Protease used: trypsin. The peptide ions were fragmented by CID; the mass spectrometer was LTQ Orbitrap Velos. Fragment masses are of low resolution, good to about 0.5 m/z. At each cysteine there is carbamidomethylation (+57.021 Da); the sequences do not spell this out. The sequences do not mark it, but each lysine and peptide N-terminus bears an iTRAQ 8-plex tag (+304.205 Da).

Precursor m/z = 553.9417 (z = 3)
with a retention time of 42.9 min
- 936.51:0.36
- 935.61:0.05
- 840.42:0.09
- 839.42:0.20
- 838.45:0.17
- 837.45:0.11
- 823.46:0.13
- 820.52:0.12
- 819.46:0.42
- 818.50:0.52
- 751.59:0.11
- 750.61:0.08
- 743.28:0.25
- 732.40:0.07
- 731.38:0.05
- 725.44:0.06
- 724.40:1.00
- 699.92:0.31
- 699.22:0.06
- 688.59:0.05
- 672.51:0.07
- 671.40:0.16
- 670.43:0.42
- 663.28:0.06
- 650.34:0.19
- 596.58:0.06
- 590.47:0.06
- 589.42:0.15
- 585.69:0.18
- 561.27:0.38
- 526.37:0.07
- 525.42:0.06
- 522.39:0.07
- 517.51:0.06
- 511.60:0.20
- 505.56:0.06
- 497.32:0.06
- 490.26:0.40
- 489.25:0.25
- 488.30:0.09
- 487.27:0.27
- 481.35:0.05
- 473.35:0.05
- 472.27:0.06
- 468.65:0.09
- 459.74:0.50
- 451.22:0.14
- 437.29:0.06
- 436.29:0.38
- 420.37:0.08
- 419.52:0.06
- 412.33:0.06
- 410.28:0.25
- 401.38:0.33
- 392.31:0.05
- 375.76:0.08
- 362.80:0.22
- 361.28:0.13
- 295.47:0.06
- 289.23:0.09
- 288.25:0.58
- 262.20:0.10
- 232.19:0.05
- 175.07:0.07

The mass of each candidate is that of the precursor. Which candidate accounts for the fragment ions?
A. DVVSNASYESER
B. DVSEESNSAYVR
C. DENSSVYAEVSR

It is C, DENSSVYAEVSR.

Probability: 0.99
Annotation: 175.07 (y1), 262.20 (y2), 361.28 (y3), 362.80 (y6++), 392.31 (a1), 412.33 (y7++), 420.37 (b1), 459.74 (b6-H2O++), 468.65 (b6++), 472.27 (y4-H2O), 490.26 (y4), 561.27 (y5), 585.69 (b8++), 650.34 (b9++), 663.28 (b3), 699.92 (b10++), 724.40 (y6), 725.44 (y6 iso1), 732.40 (b4-H2O), 743.28 (b11++), 750.61 (b4), 823.46 (y7), 837.45 (b5), 936.51 (b6)